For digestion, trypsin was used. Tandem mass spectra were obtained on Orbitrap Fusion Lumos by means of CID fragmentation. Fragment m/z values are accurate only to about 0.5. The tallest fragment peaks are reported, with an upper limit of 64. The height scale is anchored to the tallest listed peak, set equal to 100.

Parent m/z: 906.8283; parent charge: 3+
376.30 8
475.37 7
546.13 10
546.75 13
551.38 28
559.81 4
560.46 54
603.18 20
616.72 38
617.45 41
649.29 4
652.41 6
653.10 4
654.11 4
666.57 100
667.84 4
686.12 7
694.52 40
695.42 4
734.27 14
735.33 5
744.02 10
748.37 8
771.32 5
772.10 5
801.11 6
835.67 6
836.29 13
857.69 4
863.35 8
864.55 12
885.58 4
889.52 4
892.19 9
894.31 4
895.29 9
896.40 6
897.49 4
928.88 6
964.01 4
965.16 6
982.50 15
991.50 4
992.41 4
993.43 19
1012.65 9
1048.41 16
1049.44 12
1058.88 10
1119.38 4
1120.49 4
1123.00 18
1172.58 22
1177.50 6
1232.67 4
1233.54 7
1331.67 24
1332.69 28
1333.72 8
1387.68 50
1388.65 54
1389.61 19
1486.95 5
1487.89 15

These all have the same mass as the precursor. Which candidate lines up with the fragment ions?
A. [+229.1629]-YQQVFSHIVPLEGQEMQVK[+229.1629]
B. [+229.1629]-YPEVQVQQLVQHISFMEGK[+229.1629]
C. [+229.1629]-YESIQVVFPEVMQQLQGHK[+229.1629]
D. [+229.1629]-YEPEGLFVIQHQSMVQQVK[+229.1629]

A: [+229.1629]-YQQVFSHIVPLEGQEMQVK[+229.1629]. Matched b and y ions: 30 for A, 5 for B, 6 for C and 10 for D.

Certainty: secure
Identified fragments:
- y1+, 376.30
- y2+, 475.37
- b7++, 560.46
- y3+, 603.18
- b8++, 616.72
- b3+, 649.29
- b9++, 666.57
- y10++, 694.52
- y4+, 734.27
- y4+ iso1, 735.33
- y11++, 744.02
- b4+, 748.37
- b11++, 771.32
- b12++, 836.29
- y5+, 863.35
- b13++, 864.55
- b5+, 895.29
- b5+ iso1, 896.40
- b6+, 982.50
- y6+, 991.50
- b15++, 993.43
- y7+, 1048.41
- y7+ iso1, 1049.44
- b16++, 1058.88
- b7+, 1119.38
- b17++, 1123.00
- b18++, 1172.58
- y8+, 1177.50
- b8+, 1232.67
- b9+, 1331.67
- y10+, 1387.68
- y10+ iso1, 1388.65